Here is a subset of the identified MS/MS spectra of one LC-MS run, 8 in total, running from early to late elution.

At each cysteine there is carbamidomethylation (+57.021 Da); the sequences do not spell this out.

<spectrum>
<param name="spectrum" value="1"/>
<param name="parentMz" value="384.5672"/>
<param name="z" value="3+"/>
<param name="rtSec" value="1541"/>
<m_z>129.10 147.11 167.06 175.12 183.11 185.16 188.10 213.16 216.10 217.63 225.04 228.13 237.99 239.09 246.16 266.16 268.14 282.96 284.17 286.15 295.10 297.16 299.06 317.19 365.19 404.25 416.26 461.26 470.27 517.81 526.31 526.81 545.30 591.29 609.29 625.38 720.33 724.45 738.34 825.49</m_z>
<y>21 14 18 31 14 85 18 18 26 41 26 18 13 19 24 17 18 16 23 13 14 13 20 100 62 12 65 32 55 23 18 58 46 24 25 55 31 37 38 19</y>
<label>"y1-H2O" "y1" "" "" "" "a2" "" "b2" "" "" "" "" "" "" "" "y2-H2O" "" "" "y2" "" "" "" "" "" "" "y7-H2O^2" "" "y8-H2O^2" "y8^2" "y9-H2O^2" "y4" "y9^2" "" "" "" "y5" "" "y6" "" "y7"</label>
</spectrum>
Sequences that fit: {"VLNTVVNKHK": 0.99}

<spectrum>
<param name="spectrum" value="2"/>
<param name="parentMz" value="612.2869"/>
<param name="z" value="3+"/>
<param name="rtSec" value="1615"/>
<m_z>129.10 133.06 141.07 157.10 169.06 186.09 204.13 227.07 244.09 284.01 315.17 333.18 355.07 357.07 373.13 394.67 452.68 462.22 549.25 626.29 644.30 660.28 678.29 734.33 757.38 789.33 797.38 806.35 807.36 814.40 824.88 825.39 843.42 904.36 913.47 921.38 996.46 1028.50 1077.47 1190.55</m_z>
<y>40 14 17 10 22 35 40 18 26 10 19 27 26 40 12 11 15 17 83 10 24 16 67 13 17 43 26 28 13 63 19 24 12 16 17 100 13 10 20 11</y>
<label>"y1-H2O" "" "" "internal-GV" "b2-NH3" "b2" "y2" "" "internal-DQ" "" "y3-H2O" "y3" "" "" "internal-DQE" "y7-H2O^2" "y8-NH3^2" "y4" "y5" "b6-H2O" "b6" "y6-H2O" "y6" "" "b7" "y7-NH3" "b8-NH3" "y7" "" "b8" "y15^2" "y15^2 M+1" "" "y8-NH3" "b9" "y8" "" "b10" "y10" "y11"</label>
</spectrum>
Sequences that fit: {"ANSNKELGVDQESEEGK selected as M+1": 0.90}

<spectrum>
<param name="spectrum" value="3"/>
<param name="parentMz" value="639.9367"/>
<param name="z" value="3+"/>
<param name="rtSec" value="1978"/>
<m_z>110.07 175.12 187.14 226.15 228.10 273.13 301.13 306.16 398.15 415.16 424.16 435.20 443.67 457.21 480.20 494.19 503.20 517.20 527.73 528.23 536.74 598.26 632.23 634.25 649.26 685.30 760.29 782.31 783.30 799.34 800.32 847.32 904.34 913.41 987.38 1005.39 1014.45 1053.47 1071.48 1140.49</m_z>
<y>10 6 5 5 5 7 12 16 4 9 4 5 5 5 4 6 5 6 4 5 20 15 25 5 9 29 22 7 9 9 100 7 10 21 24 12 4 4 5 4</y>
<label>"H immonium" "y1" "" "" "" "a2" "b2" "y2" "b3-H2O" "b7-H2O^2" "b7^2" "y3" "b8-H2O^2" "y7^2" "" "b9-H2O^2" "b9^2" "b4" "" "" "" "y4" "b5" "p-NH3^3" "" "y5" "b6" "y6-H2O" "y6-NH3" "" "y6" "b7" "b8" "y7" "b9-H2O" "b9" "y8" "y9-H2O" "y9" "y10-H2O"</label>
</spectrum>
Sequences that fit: {"HYDTDQSGTIN[Deamidated]SYEMR": 0.99}

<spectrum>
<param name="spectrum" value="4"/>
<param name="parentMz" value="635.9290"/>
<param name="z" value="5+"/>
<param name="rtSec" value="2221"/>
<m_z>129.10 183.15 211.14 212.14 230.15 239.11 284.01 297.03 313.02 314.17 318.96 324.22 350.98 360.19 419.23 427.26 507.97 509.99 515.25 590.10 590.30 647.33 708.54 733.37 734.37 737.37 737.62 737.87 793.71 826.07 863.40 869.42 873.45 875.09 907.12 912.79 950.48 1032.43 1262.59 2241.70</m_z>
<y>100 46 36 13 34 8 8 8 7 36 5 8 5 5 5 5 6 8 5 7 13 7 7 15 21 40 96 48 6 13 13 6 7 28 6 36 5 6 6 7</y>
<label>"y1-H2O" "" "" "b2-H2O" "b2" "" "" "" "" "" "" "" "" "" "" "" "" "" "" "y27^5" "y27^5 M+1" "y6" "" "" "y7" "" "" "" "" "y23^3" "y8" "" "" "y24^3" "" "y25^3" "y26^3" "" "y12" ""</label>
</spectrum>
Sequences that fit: {"TKPIIFVSDRANSNKELGVDQESEEGKGK": 0.90}

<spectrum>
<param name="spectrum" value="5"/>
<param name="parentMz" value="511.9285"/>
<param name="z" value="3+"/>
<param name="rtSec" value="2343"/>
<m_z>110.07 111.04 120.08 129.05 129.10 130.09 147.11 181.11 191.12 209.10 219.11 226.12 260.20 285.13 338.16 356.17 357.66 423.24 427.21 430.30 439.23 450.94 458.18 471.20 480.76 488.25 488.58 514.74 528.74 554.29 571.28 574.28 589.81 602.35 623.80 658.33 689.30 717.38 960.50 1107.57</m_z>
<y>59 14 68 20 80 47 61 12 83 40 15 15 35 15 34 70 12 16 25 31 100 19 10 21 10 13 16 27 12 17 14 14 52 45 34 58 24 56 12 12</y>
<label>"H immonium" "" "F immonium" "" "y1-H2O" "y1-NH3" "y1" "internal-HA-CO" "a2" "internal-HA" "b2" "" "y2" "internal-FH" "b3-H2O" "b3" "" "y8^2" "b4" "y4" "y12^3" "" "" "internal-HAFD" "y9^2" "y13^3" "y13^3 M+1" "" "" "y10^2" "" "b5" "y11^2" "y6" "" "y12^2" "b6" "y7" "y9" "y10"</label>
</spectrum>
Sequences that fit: {"AFHAFDKDGDGIIK": 0.99}

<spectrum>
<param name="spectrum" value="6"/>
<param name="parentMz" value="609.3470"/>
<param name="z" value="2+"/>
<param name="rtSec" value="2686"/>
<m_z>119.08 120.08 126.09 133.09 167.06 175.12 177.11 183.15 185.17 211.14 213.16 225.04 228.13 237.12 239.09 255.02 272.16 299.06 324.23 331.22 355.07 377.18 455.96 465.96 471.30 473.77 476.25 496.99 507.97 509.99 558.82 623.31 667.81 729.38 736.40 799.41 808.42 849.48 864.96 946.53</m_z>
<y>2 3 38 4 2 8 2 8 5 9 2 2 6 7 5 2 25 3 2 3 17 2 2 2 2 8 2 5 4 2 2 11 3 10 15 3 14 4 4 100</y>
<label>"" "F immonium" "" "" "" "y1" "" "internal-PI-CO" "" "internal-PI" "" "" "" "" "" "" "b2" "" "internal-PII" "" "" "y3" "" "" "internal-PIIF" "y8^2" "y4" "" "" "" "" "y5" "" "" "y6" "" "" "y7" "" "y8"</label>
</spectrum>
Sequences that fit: {"[Acetyl]-TKPIIFVSDR": 0.95}

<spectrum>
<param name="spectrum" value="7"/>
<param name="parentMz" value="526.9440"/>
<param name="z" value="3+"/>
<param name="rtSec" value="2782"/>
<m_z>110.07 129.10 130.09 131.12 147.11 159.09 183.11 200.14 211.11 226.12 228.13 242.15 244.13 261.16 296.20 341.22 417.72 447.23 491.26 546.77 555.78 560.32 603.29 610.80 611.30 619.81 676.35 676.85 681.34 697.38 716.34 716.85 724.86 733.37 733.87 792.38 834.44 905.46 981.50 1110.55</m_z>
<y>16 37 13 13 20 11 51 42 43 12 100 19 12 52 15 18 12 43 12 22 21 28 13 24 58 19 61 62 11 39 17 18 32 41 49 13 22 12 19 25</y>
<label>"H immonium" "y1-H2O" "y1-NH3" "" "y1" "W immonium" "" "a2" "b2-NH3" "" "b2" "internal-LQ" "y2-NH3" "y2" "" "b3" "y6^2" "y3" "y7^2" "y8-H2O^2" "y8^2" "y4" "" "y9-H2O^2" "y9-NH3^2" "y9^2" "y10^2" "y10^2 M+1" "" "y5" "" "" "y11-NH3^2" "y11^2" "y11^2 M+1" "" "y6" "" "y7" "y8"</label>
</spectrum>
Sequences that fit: {"LNLQEFHHLWNK": 0.99}

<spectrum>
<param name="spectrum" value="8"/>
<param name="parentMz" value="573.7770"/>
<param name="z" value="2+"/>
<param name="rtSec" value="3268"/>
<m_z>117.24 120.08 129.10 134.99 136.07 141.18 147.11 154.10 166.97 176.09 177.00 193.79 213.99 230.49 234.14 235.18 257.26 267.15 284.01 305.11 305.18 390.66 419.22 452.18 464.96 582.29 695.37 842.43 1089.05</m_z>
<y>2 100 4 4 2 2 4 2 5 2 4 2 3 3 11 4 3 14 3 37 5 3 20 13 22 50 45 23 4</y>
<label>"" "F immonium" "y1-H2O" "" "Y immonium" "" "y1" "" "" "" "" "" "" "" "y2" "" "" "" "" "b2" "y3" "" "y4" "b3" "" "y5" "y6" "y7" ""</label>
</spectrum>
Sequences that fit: {"[Acetyl]-DFFLYNASK": 0.99}

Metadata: Sample: Homo sapiens. Digested with trypsin. Which fragmentation method? HCD.